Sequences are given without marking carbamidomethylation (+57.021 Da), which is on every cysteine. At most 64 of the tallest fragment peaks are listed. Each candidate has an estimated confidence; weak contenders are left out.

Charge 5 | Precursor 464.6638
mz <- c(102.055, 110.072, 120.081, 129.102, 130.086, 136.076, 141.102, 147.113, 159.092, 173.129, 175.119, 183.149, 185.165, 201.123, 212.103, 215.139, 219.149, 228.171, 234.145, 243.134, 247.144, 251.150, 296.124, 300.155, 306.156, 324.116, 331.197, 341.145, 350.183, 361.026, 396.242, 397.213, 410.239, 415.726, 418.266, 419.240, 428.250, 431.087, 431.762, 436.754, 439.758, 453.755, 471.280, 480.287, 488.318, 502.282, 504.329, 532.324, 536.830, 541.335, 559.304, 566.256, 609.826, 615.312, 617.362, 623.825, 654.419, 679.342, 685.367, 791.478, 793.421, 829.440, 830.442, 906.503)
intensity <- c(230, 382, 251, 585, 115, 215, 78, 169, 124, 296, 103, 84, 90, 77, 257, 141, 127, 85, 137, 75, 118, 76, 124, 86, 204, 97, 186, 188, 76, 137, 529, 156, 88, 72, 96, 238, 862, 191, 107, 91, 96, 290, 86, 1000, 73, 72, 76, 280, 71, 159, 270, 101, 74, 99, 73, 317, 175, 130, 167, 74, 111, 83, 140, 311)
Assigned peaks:
| m/z | ion |
|---|---|
| 147.113 | y1 +K |
| 234.145 | y2 +S |
| 331.197 | y3 +P |
| 428.250 | y4 +P |
| 541.335 | y5 +L |
| 654.419 | y6 +L |
| 791.478 | y7 +H |
| 396.242 | y7++ |
| 431.762 | y8++ +A |
| 480.287 | y9++ +P |
| 536.830 | y10++ +L |
| 228.171 | b2 +VK |
| 793.421 | b7 |
| 397.213 | b7++ |
| 906.503 | b8 +L |
| 453.755 | b8++ |
| 502.282 | b9++ +P |
| 559.304 | b10++ +N |
| 623.825 | b11++ +E |
| 129.102 | y1-H2O |
| 130.086 | y1-NH3 |
| 410.239 | y4-H2O |
| 471.280 | y9-H2O++ |
| 615.312 | b11-NH3++ |
| 212.103 | int. PN |
| 215.139 | int. LE-CO |
| 243.134 | int. LE |
| 251.150 | int. HL |
| 300.155 | int. LEG |
| 306.156 | int. PAH |
| 341.145 | int. PNE |
| 419.240 | int. LPAH |
| 532.324 | int. PAHLL |
| 102.055 | immonium E |
| 110.072 | immonium H |
Proposed peptide: VKLEGHELPNELPAHLLPPSK selected as M+1 - very likely
PTMs: none
Elemental formula: C106H172N28O30
Monoisotopic mass: 2317.2794 Da
Matched intensity: 70%
Bonds covered: 15 of 20
From protein: EH domain-containing protein 3 (EHD3, Q9NZN3)
Location: 510-530
Protein's organism: Homo sapiens
Residues whose order the peaks leave open: V1-K2, L3-E7

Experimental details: Sample from Homo sapiens. Recorded for this sample: material: kidney tissue; method: LC-MS/MS, Q Exactive HF. For digestion, trypsin was used. The data were collected using HCD fragmentation.